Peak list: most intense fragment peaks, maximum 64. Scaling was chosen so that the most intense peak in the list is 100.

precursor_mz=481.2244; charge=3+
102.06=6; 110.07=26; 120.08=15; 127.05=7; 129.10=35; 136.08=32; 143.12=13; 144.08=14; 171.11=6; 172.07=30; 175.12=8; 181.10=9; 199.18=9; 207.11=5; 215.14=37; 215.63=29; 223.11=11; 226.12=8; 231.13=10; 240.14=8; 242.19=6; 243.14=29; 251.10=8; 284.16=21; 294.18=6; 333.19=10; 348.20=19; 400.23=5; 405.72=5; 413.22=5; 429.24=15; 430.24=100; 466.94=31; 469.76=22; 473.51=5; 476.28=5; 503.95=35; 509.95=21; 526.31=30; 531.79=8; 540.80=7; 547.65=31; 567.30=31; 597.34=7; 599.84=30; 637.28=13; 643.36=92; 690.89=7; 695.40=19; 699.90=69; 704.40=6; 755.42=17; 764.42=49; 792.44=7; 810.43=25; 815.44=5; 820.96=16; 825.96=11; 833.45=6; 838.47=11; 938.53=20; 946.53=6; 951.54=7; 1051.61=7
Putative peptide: NPAYFMKDQDGR
Est. probability: 0.60
Runners-up: none of these, probability 0.40
Marked peaks: 175.12 y(1), 120.08 F immonium, 136.08 Y immonium
Probable second peptide in the scan: NGLLELSFLKDKHPSAR (4+, m/z 482.02): 172.07 b(2), 333.19 y(3), 430.24 y(4), 567.30 y(5), 695.40 y(6), 810.43 y(7)

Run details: The biological material was derived from Acididesulfobacillus acetoxydans. The sample: strain: DSM 29876; material: cells; medium: anoxic basal medium with glycerol and yeast extract; time: mid-exponential phase; treatment: sulfate as electron acceptor (20 mM sulfate). The protein sample was treated with trypsin for digestion. How were the spectra acquired? On Orbitrap Exploris 480, using HCD.